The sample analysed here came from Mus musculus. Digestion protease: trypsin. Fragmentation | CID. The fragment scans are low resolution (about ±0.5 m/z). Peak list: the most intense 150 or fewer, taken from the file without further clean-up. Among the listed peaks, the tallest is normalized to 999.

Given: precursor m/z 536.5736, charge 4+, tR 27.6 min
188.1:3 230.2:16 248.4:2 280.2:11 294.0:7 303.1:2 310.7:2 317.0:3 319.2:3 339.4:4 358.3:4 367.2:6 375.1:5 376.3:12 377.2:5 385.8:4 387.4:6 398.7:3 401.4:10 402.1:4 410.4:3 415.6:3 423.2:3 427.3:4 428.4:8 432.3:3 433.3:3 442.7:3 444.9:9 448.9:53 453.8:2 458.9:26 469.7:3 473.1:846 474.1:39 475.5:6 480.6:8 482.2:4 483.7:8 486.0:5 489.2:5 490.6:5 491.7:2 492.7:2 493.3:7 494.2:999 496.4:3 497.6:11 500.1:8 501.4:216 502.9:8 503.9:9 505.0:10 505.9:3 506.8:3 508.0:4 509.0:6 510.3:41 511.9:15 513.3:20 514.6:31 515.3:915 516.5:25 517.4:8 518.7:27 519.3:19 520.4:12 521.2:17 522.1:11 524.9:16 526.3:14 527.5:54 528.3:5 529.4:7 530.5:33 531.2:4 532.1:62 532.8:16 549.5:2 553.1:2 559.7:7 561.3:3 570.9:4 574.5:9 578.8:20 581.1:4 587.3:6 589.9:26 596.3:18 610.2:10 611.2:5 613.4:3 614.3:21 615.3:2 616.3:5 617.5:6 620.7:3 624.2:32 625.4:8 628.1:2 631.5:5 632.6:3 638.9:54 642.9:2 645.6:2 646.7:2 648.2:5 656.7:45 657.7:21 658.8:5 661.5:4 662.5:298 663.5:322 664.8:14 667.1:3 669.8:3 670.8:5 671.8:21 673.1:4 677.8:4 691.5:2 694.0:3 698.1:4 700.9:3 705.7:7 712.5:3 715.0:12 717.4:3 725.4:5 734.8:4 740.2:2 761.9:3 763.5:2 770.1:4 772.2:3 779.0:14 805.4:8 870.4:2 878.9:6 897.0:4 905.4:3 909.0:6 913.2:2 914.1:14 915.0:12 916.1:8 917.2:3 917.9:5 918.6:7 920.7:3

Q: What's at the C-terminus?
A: K = lysine.

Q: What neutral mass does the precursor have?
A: Neutral mass = 4 × (m/z − 1.00728) = 2142.265 Da.

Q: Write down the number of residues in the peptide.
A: 10 amino acid residues.

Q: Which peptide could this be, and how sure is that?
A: (+229.16)-K(+229.16)QSNAMEYK(+229.16)K(+229.16) (almost certain)

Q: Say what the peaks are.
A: y3++ = 448.9, y4++ = 513.3, y6++ = 614.3, b4++ = 458.9, b5++ = 494.2, y7-H2O++ = 662.5, prec-H2O++++ = 532.1

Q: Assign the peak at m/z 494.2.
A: The peak at m/z 494.2 is assigned to b5++, which represents the first 5 residues (KQSNA), charge 2+.

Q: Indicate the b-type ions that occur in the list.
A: b4 and b5.